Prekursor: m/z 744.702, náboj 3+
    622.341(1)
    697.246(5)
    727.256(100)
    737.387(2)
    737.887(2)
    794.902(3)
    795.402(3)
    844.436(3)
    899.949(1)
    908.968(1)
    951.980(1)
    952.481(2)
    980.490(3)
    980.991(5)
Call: SGQGSQVDTEGVVSVQDDLRR
Match confidence: 90%
Elemental formula: C89H150N30O37; Calculated mass: 2231.0778 Da; Matched intensity: 21%; Backbone bonds with an ion: 6 of 20; Protein match: Uncharacterized protein (TGME49_203780, S8GE26); Residues: 454-474; Precursor neutral mass: 2231.084 Da
Annotated peaks: 622.341 y11++, 737.387 y13++, 737.887 y13++ isotope, 794.902 y14++, 795.402 y14++ isotope, 844.436 y15++, 899.949 y16-NH3++, 951.980 y17++, 952.481 y17++ isotope, 980.490 y18++, 980.991 y18++ isotope

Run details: Sample organism: Toxoplasma gondii ME49. The sample: strain: ME49; extract: in-gel tryptic digest. The peptides result from digestion with trypsin. Source instrument: Orbitrap Eclipse.